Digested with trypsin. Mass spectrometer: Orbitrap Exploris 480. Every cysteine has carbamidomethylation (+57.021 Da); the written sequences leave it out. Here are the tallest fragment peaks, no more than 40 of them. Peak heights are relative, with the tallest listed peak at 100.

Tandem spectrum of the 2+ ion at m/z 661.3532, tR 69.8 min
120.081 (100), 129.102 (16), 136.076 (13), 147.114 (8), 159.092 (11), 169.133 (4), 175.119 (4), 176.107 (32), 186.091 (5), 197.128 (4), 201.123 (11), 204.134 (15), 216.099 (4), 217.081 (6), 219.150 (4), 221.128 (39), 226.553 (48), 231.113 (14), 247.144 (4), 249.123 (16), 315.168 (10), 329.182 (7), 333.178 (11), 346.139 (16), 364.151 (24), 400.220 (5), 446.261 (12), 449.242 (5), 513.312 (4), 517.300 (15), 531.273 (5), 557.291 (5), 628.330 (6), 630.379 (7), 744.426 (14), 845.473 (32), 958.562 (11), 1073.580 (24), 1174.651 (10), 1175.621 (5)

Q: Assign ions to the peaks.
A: y1 +K at 147.114; y2 +G at 204.134; y3 +E at 333.178; y4 +L at 446.261; y5 +A at 517.300; y6 +L at 630.379; y7 +N at 744.426; y8 +T at 845.473; y9 +I at 958.562; y10 +D at 1073.580; y11 +T at 1174.651; b2 +FT at 249.123; b3 +D at 364.151; y1-H2O at 129.102; y3-H2O at 315.168; b2-H2O at 231.113; b3-H2O at 346.139; a2 at 221.128; internal TN at 216.099; internal TD at 217.081; internal ITN at 329.182; internal TNLA at 400.220; immonium F at 120.081

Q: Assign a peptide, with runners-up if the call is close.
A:
- FTDITNLALEGK, probability 99%